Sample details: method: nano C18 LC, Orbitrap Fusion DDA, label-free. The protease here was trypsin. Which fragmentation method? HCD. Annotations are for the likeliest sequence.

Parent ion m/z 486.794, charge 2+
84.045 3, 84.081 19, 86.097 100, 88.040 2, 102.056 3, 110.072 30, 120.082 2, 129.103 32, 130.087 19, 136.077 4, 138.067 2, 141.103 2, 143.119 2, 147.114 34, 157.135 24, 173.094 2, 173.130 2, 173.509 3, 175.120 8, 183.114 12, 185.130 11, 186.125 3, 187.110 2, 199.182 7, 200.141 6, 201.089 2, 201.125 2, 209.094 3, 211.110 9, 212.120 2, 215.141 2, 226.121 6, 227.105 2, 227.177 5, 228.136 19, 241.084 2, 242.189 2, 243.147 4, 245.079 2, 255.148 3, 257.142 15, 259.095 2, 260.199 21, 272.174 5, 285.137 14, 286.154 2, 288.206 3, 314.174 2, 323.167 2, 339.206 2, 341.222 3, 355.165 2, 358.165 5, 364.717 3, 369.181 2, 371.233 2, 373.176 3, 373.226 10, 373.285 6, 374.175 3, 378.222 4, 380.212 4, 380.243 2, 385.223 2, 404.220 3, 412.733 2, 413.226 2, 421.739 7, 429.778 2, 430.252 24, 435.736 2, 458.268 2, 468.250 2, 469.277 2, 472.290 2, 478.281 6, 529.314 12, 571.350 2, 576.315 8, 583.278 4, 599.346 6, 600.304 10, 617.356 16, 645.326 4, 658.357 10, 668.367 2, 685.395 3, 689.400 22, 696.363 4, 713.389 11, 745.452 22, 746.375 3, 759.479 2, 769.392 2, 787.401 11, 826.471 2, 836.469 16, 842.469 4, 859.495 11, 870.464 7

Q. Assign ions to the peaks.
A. 84.045 imm. E-H2O; 84.081 imm. K-NH3; 86.097 imm. L/I; 88.040 imm. D; 102.056 imm. E; 129.103 y1-H2O; 130.087 y1-NH3; 147.114 y1; 199.182 int II-CO; 200.141 a2; 211.110 b2-NH3; 227.177 int II; 228.136 b2; 242.189 y2-H2O; 243.147 int NK; 245.079 int ED; 260.199 y2; 339.206 b3-NH3; 355.165 int KED-H2O; 358.165 int EDI; 364.717 y6-NH3 2+; 373.176 int KED; 373.226 y6 2+; 373.285 y3; 421.739 y7-NH3 2+; 430.252 y7 2+; 468.250 b4-NH3; 478.281 precursor-NH3 2+; 583.278 b5-NH3; 599.346 y5-H2O; 600.304 b5; 617.356 y5; 685.395 a6; 696.363 b6-NH3; 713.389 b6; 745.452 y6; 826.471 b7; 842.469 y7-NH3; 859.495 y7

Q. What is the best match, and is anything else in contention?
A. LNKEDIIK - 0.99

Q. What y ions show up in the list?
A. y1, y2, y3, y5, y6 and y7.

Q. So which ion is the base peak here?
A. That peak, m/z 86.097, is imm. L/I: the immonium ion of leucine or isoleucine.

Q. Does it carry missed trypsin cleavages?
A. Yes, 1: after K3.

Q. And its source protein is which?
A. Uncharacterized protein YLR179C (YLR179C, Q06252), residues 9 to 16.